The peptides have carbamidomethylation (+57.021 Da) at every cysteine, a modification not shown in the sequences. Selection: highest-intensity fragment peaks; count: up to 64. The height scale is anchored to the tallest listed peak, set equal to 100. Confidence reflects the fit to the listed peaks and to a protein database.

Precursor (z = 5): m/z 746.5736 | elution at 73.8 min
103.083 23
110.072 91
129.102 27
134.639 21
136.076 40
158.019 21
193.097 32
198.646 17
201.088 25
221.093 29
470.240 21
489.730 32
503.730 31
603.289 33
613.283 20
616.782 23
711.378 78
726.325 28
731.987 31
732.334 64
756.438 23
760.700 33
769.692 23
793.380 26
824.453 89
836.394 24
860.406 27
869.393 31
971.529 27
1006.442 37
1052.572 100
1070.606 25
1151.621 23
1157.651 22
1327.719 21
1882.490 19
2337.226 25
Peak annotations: imm(H) (110.072), y1-H2O (129.102), imm(Y) (136.076), int(GY-CO) (193.097), int(AE) (201.088), int(GY) (221.093), y4 (470.240), b8++ (503.730), b5 (603.289), b10++ (616.782), y6 (711.378), b6 (732.334), b20+++ (769.692), b21+++ (793.380), y7 (824.453), b22+++ (836.394), b7 (869.393), b8 (1006.442), y9 (1052.572)
Proposed sequence: FRPSDEHHPEVKADGYVDNLAEAVDLLLQHADK (prob. 90%)
PTMs: none; Chemical formula: C164H250N46O54; Calculated monoisotopic mass: 3727.8231 Da; Matched intensity: 65%; Cleavages seen: 12 of 32; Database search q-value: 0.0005; Observed mass: 3727.832 Da; Order not fixed by the main ion series: F1-D5, P9-E10, V11-L20, A23-V24, D25-L26, L28-Q29, H30-K33

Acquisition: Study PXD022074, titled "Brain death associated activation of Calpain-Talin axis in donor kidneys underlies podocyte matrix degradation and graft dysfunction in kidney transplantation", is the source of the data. The sample was sourced from Homo sapiens. Conditions of this sample: run type: fraction series; material: kidney cortex biopsy, pooled; fraction: gel slice 17. The protease here was trypsin. Instrument = Q Exactive HF.